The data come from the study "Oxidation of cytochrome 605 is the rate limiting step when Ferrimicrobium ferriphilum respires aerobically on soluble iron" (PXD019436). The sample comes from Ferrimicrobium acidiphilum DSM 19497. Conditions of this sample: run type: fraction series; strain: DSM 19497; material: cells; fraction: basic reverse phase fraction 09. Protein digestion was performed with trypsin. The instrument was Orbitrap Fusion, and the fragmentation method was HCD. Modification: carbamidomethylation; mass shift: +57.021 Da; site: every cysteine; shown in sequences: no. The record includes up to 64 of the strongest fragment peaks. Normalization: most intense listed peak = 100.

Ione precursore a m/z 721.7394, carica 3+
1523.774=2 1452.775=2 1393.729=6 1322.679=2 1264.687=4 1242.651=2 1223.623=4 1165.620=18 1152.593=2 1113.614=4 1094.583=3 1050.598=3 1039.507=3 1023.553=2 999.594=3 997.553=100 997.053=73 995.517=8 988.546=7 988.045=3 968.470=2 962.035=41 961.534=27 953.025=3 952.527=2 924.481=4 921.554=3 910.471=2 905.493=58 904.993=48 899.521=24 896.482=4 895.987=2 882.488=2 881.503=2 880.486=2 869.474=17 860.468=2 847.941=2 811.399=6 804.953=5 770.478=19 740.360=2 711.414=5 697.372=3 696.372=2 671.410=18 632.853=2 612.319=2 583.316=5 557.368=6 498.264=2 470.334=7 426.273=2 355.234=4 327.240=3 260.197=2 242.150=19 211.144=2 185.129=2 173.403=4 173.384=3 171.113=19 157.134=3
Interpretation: AVALAERPIEDVEVNSPLIK
Match probability: 99%
Mass error: +0.8 ppm
Intensity explained: 90%
Species: Ferrimicrobium acidiphilum
Measured neutral mass: 2162.196 Da
Labelled peaks:
ion	m/z
int AL-CO	157.13
b2	171.11
int AL	185.13
int PI	211.14
b3	242.15
y2	260.20
a4	327.24
b4	355.23
b5	426.27
y4	470.33
y5	557.37
b11²⁺	583.32
b12²⁺	632.85
y6	671.41
b13²⁺	697.37
b7	711.41
y7	770.48
y14²⁺	804.95
y15-H2O²⁺	860.47
y15²⁺	869.47
y8-H2O	881.50
y8-NH3	882.49
y16-H2O²⁺	895.99
y16-NH3²⁺	896.48
y8	899.52
y16²⁺	904.99
y16²⁺ iso1	905.49
b9	921.55
y17-NH3²⁺	953.03
y17²⁺	961.53
y17²⁺ iso1	962.04
y18-H2O²⁺	988.05
y18-NH3²⁺	988.55
y18²⁺	997.05
y18²⁺ iso1	997.55
b10	1050.60
y10	1113.61
b11	1165.62
y11	1242.65
b12	1264.69
b13	1393.73